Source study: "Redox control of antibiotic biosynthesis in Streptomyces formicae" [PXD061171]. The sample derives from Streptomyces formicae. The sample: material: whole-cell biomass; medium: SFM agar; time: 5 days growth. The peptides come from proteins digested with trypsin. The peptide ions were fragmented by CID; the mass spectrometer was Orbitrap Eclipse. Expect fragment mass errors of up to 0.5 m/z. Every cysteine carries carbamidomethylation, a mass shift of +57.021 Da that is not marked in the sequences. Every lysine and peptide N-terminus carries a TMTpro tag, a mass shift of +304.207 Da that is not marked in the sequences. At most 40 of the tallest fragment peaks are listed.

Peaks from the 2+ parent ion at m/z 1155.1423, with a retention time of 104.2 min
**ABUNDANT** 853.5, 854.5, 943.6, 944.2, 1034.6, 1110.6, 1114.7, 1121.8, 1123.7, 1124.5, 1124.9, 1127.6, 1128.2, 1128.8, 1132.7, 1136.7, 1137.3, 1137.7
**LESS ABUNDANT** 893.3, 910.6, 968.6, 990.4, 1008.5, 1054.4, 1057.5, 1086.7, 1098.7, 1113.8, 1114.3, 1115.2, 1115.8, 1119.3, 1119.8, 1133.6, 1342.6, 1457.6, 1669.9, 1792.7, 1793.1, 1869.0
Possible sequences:
1. GGVGPGGIEELADLVAGAPGLR (0.60)
2. LVLARVTGFGQFGPYSHR (0.05)
3. another sequence or form (0.35)
Assignments (first sequence):
853.5: y(9)
968.6: y(10)